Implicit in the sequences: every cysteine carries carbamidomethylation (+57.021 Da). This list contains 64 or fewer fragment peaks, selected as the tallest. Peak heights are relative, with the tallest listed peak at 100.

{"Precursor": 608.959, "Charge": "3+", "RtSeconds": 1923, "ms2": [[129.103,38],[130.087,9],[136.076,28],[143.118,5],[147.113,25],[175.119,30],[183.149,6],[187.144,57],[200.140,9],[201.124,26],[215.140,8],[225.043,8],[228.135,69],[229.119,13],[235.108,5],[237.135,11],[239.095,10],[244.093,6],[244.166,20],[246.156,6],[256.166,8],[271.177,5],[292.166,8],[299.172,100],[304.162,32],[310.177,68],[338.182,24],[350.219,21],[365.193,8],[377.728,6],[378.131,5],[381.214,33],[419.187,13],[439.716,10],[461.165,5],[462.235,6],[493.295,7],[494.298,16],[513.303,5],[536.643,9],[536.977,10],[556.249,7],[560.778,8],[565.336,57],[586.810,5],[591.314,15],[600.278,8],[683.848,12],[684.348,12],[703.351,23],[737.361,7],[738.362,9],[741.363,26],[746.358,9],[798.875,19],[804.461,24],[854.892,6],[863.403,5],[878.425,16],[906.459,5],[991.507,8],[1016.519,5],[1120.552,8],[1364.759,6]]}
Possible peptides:
1) VQ(deam)DDFVEIHGKHN(deam)ER	85%
2) VQDDFVEIHGKHN(deam)ER selected as M+1	15%
The extra dalton could be deamidation or an isotope peak.
Modified residues: deamidation on Q2 and deamidation on N13
Calculated monoisotopic mass: 1823.8438 Da
Backbone bonds with an ion: 12 of 14
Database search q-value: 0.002
Protein: Alpha-crystallin A chain (CRYAA, P02489)
Taxon: Homo sapiens
Observed mass: 1823.855 Da
What each peak is for the leading candidate:
  175.12 y1+
  201.12 a2+
  229.12 b2+
  304.16 y2+
  378.13 int(DDF)
  419.19 y3+
  439.72 y7++
  556.25 y4+
  560.78 y9++
  683.85 y11++
  684.35 y5+
  741.36 y6+
  798.88 y13++
  863.40 y14++
  878.43 y7+
  991.51 y8+
  1120.55 y9+

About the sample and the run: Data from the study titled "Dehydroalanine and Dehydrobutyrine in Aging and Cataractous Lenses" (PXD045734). The sample was prepared from Homo sapiens. The proteins had been digested by trypsin. Instrument and fragmentation method: Q Exactive, HCD.